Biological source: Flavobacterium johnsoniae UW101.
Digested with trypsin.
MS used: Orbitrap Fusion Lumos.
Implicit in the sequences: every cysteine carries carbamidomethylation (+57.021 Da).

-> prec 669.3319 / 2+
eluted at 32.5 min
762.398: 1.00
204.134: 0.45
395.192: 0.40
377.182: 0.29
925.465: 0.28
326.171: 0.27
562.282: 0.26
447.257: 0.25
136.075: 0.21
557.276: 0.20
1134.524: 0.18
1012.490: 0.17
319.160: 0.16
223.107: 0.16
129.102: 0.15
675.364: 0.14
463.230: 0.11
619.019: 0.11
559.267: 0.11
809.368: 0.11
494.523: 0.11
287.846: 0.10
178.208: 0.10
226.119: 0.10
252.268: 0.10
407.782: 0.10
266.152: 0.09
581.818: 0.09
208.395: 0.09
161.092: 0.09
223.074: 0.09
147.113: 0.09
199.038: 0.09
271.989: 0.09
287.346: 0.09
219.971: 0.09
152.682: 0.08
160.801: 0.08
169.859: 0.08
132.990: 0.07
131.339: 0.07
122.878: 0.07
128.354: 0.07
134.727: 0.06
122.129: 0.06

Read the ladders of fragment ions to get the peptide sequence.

Precursor (2+) at m/z 669.3319: neutral mass 1336.649 Da.

Stepping through the y ions from the C-terminus, beginning from water plus a proton (19.018):
y1 147.113: +128.095 = K
y2 204.134: +57.021 = G
y3 319.160: +115.026 = D
y4 447.257: +128.097 = K
y5 562.282: +115.025 = D
y6 675.364: +113.082 = L/I
y7 762.398: +87.034 = S
y8 925.465: +163.067 = Y
y9 1012.490: +87.025 = S
Delta mass, final y ion to intact peptide (MH+): 325.17 = a stretch of undetermined residues

We read the b series from the N-terminus, starting from a proton (1.007):
b 326.171: +325.164 = a stretch of undetermined residues
b 1134.524: +808.353 = a stretch of undetermined residues
Step from the last b ion to MH+ less water: 185.12 = tentatively G + K, order unknown

From these steps alone: <325.164>SYSLDKDGK. Mass does not tell L from I, so L stands for either.

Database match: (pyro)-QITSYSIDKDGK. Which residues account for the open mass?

(pyro)-QIT weighs 325.164, for the gap of 325.164.
Whole peptide: calculated 1336.651 Da, measured 1336.649.

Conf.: secure
Ions assigned:
129.102 → y1-H2O
136.075 → Y immonium
147.113 → y1
204.134 → y2
319.160 → y3
326.171 → b3
395.192 → b4-H2O
447.257 → y4
463.230 → y8(2+)
557.276 → y10(2+)
562.282 → y5
675.364 → y6
762.398 → y7
925.465 → y8
1012.490 → y9
1134.524 → b10